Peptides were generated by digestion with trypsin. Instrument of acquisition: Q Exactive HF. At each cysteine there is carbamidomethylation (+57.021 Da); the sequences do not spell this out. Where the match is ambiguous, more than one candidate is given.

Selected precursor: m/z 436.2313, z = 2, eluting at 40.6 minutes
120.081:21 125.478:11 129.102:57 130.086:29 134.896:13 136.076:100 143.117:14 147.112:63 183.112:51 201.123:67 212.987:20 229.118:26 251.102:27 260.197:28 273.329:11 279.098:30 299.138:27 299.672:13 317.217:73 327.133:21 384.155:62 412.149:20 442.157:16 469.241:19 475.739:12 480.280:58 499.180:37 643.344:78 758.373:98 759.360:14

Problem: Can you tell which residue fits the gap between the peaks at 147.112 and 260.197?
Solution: Taking the difference yields 113.085, in agreement with leucine or isoleucine (L/I), residue mass 113.084.

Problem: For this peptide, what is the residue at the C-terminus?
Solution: Lysine (K)

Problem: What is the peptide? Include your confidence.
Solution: LDYYGLK
ID confidence: firm
Other contenders: none

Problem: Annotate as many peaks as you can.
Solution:
147.112: y1
260.197: y2
317.217: y3
480.280: y4
643.344: y5
758.373: y6
229.118: b2
129.102: y1-H2O
130.086: y1-NH3
201.123: a2
251.102: int(DY-CO)
279.098: int(DY)
299.138: int(YY-CO)
327.133: int(YY)
384.155: int(YYG)
442.157: int(DYY)
499.180: int(DYYG)
136.076: imm. Y

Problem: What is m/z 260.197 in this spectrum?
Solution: At m/z 260.197 the ion is y2, which denotes the last 2 residues (LK), charge 1+.

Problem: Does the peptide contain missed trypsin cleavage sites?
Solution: Missed sites: 0.